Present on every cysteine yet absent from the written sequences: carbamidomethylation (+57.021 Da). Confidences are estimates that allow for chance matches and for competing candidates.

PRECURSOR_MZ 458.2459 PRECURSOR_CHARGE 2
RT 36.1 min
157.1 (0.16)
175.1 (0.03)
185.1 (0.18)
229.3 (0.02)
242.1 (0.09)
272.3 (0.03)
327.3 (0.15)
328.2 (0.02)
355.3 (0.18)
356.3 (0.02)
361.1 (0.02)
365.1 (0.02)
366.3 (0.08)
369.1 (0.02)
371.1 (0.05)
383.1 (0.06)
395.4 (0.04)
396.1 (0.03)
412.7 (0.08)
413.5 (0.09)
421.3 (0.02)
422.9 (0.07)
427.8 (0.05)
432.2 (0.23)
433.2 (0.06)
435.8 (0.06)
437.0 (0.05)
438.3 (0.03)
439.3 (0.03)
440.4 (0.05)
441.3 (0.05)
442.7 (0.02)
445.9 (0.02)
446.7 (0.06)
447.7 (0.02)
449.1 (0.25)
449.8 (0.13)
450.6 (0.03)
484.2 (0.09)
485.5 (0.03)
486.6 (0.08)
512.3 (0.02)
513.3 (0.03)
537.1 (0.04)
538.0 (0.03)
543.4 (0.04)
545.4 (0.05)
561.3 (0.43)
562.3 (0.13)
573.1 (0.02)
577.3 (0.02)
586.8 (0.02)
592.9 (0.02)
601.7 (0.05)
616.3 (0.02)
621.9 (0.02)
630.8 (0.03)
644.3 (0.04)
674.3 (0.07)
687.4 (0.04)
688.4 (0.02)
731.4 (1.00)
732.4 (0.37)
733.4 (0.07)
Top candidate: AIGLECPR (very strong, 99%)
PTMs: only the fixed ones
Chemical formula: C38H66N12O12S
Share of listed intensity explained: 65%
Cleavages seen: 6 of 7
Precursor neutral mass: 914.477 Da
Stretches of unproven order: A1-I2
Annotation:
157.1	a(2) or y(1)-H2O
175.1	y(1)
185.1	b(2)
242.1	b(3)
272.3	y(2)
327.3	a(4)
355.3	b(4)
356.3	b(4) isotope
432.2	y(3)
433.2	y(3) isotope
449.1	parent-H2O 2+
484.2	b(5)
561.3	y(4)
562.3	y(4) isotope
644.3	b(6)
674.3	y(5)
731.4	y(6)
732.4	y(6) isotope

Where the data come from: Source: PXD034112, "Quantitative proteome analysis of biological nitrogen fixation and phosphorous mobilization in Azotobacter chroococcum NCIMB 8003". The sample: organism: Azotobacter chroococcum; strain: NCIMB 8003; material: cells. The peptides result from digestion with trypsin. The mass spectrometer used was Orbitrap Fusion, with CID as the fragmentation method. Low-resolution MS/MS; allow 0.5 m/z on fragment masses.